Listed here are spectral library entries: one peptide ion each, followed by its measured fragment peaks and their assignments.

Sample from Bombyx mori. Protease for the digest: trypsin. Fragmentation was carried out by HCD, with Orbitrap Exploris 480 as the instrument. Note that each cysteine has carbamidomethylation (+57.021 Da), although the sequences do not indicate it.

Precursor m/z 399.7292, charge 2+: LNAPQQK
84.081 6 imm(K-NH3)
86.097 100 imm(L/I)
101.071 4 imm(Q)
129.103 12 y1-H2O
130.087 5 y1-NH3
141.103 4
147.114 10 y1
158.093 4
183.114 15
186.125 3
200.141 8 a2
204.135 3
211.109 14 b2-NH3
226.120 9 PQ internal
228.136 30 b2
240.136 2
250.648 3 y4++
254.153 5
257.163 6 y2-H2O
258.146 9 y2-NH3
275.173 11 y2
287.173 3
297.158 4 APQ internal
299.173 4 b3
315.169 21
351.206 2
354.179 8 PQQ internal
385.222 5 y3-H2O
386.206 8 y3-NH3
394.176 2
403.234 4 y3
425.218 4 APQQ internal
465.252 3
483.256 4 y4-NH3
500.286 42 y4
553.312 3
571.324 23 y5
651.315 5
668.341 14 y6-NH3
685.368 18 y6
Est. probability: 99%

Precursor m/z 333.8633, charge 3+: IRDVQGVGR
106.049 11
110.072 23
112.088 7 imm(R-NH3)
113.072 6
120.082 14
129.103 100
130.087 14
136.077 28
141.067 9
147.114 18
151.051 9
158.093 33 y1-NH3
171.114 6
175.120 36 y1
215.117 5 y2-NH3
221.093 8
228.651 8
232.142 16 y2
241.660 19
288.205 23
320.173 5
322.190 42
336.152 17
343.211 6
348.169 7
385.214 9
385.259 22
388.233 23 y4
392.693 30
403.233 9
437.218 10
463.197 16
482.312 34
484.295 9 b4
499.266 10 y5-NH3
501.318 7
532.276 8
534.281 8
671.294 12
784.374 8
Est. probability: 99%

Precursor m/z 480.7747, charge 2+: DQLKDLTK
101.072 24 imm(Q)
110.072 56
120.082 16
129.067 20
129.103 100 y1-H2O
130.087 57 y1-NH3
133.062 62
136.077 97
147.114 72 y1
175.120 44
186.089 16
186.125 16
223.109 19
226.083 11 b2-H2O
227.067 17 b2-NH3
244.095 68 b2
246.126 10
247.108 33
248.162 23 y2
251.152 13
253.095 10
264.137 11
322.191 17
338.185 38
361.248 17 y3
414.255 10 y7-H2O++
414.749 23 y7-NH3++
417.217 11
476.276 23 y4
573.243 13
574.253 15
600.303 17 b5
604.371 32 y5
677.303 13
678.305 14
717.458 45 y6
732.336 11
733.350 17
748.344 18
749.346 22
Est. probability: 99%

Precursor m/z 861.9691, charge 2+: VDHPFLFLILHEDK
156.078 31
159.093 57
169.135 14
175.120 19
217.136 13 PF-CO internal
235.121 17 HP internal
245.130 18 PF internal
253.095 21 DH internal
267.111 13 HE internal
281.090 20
289.165 13
334.153 29 b3-H2O
352.164 100 b3
358.214 13 PFL internal
373.175 15 y3-H2O
388.222 23
391.185 14 y3
471.257 13
474.284 16
505.286 12 PFLF internal
518.207 26
528.245 41 y4
535.257 13
575.225 22
618.369 20 PFLFL internal
641.330 32 y5
731.458 22 PFLFLI internal
745.916 20 y12-H2O++
754.412 17 y6
801.378 16
867.506 13 y7
969.525 18 b8
978.371 21
981.597 16
1014.571 24 y8
1035.395 69
1082.617 14 b9
1127.655 18 y9
1274.724 16 y10
1371.778 82 y11
Est. probability: 99%

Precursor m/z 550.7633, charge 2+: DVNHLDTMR
120.082 51
129.103 37
130.087 19
136.077 92
147.114 28
158.094 14 y1-NH3
169.135 12
173.093 12
175.120 72 y1
187.109 100 a2
195.091 11
204.136 17
215.103 21 b2
235.083 14
235.115 12
249.126 17
252.111 20 NH internal
271.178 12
299.141 23
306.161 14 y2
317.220 14
364.205 11
386.695 39 y6++
407.210 49 y3
426.691 21
435.204 18 y7-NH3++
438.213 16 a4
443.170 12
443.717 22 y7++
466.209 14 b4
491.262 17
522.238 58 y4
534.298 13
542.246 28
620.305 15
635.323 88 y5
735.330 11
772.384 47 y6
869.401 13 y7-NH3
886.426 41 y7
Est. probability: 99%

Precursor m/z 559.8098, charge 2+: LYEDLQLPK
120.082 44
123.118 15
129.103 23 y1-H2O
136.077 100 imm(Y)
147.114 17 y1
155.083 8
157.135 10
175.089 16
175.120 21
182.094 13
185.131 11
185.166 15
199.182 84
202.109 98
213.162 9
227.177 41
228.134 9
233.167 11
242.152 8
244.168 39 y2
247.146 8
249.162 58 a2
261.158 20
277.158 9 b2
298.215 16
357.182 13 DLQ internal
357.251 12 y3
376.190 8
486.222 14 EDLQ internal
579.329 20
689.293 16
694.355 27
713.426 9 y6
807.445 24
842.471 20 y7
873.456 8
891.434 18
905.500 9
920.525 18
1005.525 11 y8
Est. probability: 99%